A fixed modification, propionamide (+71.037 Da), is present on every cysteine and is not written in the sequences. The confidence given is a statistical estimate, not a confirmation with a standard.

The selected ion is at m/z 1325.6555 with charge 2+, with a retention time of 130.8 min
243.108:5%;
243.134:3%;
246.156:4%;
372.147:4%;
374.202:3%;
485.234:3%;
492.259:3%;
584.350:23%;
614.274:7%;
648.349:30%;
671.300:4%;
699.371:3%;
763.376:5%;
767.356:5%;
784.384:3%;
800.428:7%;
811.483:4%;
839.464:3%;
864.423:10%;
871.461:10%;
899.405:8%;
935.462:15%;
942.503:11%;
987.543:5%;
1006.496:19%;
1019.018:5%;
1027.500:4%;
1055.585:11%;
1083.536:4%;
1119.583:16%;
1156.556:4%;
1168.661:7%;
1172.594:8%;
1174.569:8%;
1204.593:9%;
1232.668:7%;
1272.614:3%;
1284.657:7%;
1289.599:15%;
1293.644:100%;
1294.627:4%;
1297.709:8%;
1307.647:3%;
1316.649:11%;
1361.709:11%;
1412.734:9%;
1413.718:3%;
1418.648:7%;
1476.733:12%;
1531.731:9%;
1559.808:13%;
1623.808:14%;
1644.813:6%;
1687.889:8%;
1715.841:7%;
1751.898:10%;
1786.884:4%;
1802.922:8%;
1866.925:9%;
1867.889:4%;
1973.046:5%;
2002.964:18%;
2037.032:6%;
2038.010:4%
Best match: IENQEGLDKFDEILAATDGVM(ox)VAR (firm)
Modifications: oxidation on M21
Monoisotopic mass: 2649.2956 Da
Mass error: +0.3 ppm
Neutral mass: 2649.296 Da
Identified fragments: 243.108 -> internal NQ, 243.134 -> b2, 246.156 -> y2, 485.234 -> b4, 492.259 -> y4, 584.350 -> y6-CH4SO, 614.274 -> b5, 648.349 -> y6, 671.300 -> b6, 763.376 -> y7, 767.356 -> b7-NH3, 784.384 -> b7, 800.428 -> y8-CH4SO, 864.423 -> y8, 871.461 -> y9-CH4SO, 899.405 -> b8, 935.462 -> y9, 942.503 -> y10-CH4SO, 1006.496 -> y10, 1019.018 -> y19 2+, 1027.500 -> b9, 1055.585 -> y11-CH4SO, 1083.536 -> y20 2+, 1119.583 -> y11, 1156.556 -> b10-H2O, 1168.661 -> y12-CH4SO, 1172.594 -> y22-CH4SO 2+, 1174.569 -> b10, 1204.593 -> y22 2+, 1232.668 -> y12, 1289.599 -> b11, 1297.709 -> y13-CH4SO, 1316.649 -> precursor-H2O 2+, 1361.709 -> y13, 1412.734 -> y14-CH4SO, 1418.648 -> b12, 1476.733 -> y14, 1531.731 -> b13, 1559.808 -> y15-CH4SO, 1623.808 -> y15, 1644.813 -> b14, 1687.889 -> y16-CH4SO, 1715.841 -> b15, 1751.898 -> y16, 1786.884 -> b16, 1802.922 -> y17-CH4SO, 1866.925 -> y17, 2002.964 -> b18, 2037.032 -> y19

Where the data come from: Conditions of this sample: method: Q Exactive HF. The peptides come from proteins digested with trypsin. Fragmentation | HCD.